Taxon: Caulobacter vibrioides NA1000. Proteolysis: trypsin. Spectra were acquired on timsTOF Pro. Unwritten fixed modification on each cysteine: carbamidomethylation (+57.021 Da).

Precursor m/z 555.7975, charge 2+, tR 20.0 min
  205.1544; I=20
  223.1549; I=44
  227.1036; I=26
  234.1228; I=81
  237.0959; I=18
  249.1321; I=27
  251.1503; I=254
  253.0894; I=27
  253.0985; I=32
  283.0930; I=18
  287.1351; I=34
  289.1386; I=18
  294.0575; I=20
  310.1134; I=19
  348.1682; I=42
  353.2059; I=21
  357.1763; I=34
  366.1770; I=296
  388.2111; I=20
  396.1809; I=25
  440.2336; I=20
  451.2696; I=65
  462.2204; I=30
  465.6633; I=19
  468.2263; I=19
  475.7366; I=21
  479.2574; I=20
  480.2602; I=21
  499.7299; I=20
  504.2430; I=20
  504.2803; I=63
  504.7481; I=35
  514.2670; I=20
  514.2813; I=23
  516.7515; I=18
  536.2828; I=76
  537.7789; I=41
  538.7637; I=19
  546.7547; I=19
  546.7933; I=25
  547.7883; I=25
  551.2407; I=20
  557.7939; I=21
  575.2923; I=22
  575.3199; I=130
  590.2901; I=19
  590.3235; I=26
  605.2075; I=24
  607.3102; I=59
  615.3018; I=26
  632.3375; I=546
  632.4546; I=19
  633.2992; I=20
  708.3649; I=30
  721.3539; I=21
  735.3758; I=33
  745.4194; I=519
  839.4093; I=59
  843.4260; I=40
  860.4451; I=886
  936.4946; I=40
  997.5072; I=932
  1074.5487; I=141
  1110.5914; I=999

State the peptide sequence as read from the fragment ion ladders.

In neutral form, the 2+ precursor at m/z 555.7975 has a mass of 1109.580 Da.

y series, read from the C-terminus, beginning at water plus a proton (19.018):
y? 504.2803: +485.2625 = a gap, not read here
y? 575.3199: +71.0396 = A
y? 632.3375: +57.0176 = G
y? 745.4194: +113.0819 = L/I
y? 860.4451: +115.0257 = D
y? 997.5072: +137.0621 = H
Step from the last y ion to MH+: 113.08 = L/I

Stepping through the b ions from the N-terminus, beginning from a proton (1.007):
b2 251.1503: +250.1430 = a gap, perhaps H + L/I
b3 366.1770: +115.0267 = D
b4 479.2574: +113.0804 = L/I
b5 536.2828: +57.0254 = G
b6 607.3102: +71.0274 = A
b7 708.3649: +101.0547 = T
MH+ minus water minus the last b ion: 384.21 = a gap, not read here

Sequence with mass gaps: LHDLGAT(384.21 Da). Any L could be I.

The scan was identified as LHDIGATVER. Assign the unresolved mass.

384.21 Da is VER, whose residues add up to 384.212.
Peptide mass: 1109.583 Da (calculated).

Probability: 0.99
Interpreted peaks: {"a2": 223.1549, "b2": 251.1503, "y2-17": 287.1351, "b3-18": 348.1682, "internal DIGA": 357.1763, "b3": 366.1770, "a4": 451.2696, "b4": 479.2574, "y4": 504.2803, "b5": 536.2828, "prec-18^2": 546.7933, "y5": 575.3199, "b6": 607.3102, "y6-17": 615.3018, "y6": 632.3375, "b7": 708.3649, "y7": 745.4194, "y8-17": 843.4260, "y8": 860.4451, "y9": 997.5072, "prec": 1110.5914}